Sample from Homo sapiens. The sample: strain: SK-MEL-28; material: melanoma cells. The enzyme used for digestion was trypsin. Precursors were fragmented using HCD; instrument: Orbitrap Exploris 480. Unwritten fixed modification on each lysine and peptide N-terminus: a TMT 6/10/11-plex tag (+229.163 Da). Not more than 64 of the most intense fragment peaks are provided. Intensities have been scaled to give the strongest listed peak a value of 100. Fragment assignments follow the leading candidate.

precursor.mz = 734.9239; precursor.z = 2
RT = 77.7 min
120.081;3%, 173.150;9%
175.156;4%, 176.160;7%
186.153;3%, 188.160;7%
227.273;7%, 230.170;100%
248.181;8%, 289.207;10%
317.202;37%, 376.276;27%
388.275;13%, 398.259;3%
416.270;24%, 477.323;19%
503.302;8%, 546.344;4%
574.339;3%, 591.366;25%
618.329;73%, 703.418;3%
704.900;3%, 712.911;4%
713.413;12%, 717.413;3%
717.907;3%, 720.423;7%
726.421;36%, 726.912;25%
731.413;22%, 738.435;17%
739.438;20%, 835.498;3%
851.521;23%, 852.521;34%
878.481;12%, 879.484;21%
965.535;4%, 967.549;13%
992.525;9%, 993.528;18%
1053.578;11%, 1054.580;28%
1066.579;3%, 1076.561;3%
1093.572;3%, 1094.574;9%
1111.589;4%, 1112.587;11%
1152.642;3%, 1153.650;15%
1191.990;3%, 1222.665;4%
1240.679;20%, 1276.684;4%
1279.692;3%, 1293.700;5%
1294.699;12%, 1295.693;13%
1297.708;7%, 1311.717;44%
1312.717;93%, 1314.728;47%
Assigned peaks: 376.276 -> y1+ | 477.323 -> y2+ | 591.366 -> y3+ | 738.435 -> y4+ | 851.521 -> y5+ | 1053.578 -> y7+ | 1152.642 -> y8+ | 317.202 -> b1+ | 416.270 -> b2+ | 503.302 -> b3+ | 618.329 -> b4+ | 731.413 -> b5+ | 878.481 -> b6+ | 992.525 -> b7+ | 1093.572 -> b8+ | 574.339 -> y3-NH3+ | 720.423 -> y4-H2O+ | 398.259 -> b2-H2O+ | 289.207 -> a1+ | 388.275 -> a2+ | 703.418 -> a5+ | 120.081 -> imm F | 230.170 -> intact tag
Potential peptides:
  SVSDLFNTK | very high
PTMs: only the fixed ones | Elemental formula: C60[13C]8H111N13[15N]2O20 | Calculated mass: 1467.8339 Da | Share of listed intensity explained: 44% | Bonds covered: 8 of 8 | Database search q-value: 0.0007 | Species: Homo sapiens | Observed mass: 1467.833 Da | Stretches of unproven order: none